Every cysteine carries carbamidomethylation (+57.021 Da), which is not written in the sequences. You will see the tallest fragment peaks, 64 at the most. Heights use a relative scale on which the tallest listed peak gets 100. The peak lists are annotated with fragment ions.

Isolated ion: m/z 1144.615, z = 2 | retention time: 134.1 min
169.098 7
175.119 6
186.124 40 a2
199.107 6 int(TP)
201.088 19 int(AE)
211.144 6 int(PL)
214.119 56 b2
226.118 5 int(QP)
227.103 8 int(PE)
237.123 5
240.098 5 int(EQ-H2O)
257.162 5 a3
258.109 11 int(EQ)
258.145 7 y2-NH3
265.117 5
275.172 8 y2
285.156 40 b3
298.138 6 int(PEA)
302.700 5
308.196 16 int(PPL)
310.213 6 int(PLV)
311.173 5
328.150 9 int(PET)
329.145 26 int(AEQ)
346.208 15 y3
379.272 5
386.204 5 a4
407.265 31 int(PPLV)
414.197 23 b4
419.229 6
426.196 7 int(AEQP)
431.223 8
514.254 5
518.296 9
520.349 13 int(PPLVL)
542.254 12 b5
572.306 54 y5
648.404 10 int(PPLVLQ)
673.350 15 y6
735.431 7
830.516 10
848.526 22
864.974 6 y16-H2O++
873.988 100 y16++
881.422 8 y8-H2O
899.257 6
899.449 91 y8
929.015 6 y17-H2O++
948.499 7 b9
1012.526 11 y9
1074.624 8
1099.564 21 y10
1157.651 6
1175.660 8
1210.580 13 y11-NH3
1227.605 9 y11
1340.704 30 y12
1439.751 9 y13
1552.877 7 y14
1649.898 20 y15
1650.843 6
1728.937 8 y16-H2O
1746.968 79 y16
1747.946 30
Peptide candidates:
* NVAEQPPLVLQSLPETPEAQK, probability 0.99
Modified residues: none
Molecular formula: C101H166N26O34
Theoretical neutral mass: 2287.2060 Da
Share of listed intensity explained: 84%
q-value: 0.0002
Neutral mass: 2287.215 Da

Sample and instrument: The study covers Caenorhabditis elegans and Homo sapiens. enzyme=trypsin. Data were collected with HCD fragmentation on Q Exactive HF.